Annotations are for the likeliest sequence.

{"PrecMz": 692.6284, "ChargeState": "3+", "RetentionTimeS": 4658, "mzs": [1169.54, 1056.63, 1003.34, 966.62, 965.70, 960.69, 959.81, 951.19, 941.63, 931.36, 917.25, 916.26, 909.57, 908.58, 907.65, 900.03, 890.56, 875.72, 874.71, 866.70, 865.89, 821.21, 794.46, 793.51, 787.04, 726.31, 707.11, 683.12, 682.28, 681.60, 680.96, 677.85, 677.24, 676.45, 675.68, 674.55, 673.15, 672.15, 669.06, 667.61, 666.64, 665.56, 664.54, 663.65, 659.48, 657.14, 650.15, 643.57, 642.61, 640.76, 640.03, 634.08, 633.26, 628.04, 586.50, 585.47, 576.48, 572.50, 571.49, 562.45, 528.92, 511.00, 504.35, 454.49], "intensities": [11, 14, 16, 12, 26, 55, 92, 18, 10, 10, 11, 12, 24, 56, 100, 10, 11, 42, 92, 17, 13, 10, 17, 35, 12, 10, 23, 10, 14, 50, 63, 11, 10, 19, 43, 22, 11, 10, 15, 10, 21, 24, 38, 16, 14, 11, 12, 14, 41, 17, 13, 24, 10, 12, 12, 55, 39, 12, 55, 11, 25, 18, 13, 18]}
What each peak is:
y4 504.35
y5 +C[Carbamidomethyl] 664.54
y6 +E 793.51
y7 +N 907.65
y7^2+ 454.49
y14^2+ 874.71
y15^2+ +L 931.36
y16^2+ +G 959.81
y17^2+ +S 1003.34
b9 941.63
b10 +D 1056.63
b10^2+ 528.92
b11 +I 1169.54
b11^2+ 585.47
b12^2+ +N 642.61
b13^2+ +E 707.11
b14^2+ +C[Carbamidomethyl] 787.04
b17^2+ +LED 965.70
y7-NH3 890.56
b11-H2O^2+ 576.48
y7 iso1 908.58
What it could be: {"ASGLGDHC[Propionamide]EDINEC[Carbamidomethyl]LEDK": "65%"}
Neutral mass: 2074.863 Da

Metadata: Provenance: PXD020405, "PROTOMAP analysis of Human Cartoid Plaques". The biological source of the sample is Homo sapiens. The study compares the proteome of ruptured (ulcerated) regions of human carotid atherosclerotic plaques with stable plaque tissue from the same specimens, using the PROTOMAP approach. The sample: material: carotid atherosclerotic plaque tissue; clinical group: carotid atherosclerosis; method: SDS-PAGE in-gel tryptic digest, label-free LC-MS/MS; fraction: gel band 3. enzyme=trypsin. Fragmentation technique: CID. The fragment scans are low resolution (about ±0.5 m/z).